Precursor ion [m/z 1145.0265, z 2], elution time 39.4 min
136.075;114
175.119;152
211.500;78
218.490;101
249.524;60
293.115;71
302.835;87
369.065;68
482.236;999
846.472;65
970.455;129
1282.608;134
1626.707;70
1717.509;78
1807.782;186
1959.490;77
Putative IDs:
1. YEGGQTSQRPSQPYIDYGSR [0.90]
Mods: none; Formula: C98H145N29O35; Calculated monoisotopic mass: 2288.0458 Da; Bond coverage: 5 of 19; Specificity: one end was not made by the enzyme
Matched peaks:
imm Y 136.075
y1 175.119
b2 293.115
y4 482.236
y8 970.455
y11 1282.608

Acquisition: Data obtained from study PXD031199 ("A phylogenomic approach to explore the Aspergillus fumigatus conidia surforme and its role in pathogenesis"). Experimental condition: material: conidial surface peptides (trypsin shaving); medium: potato dextrose agar. Digestion was done with trypsin. Data were collected on Q Exactive HF.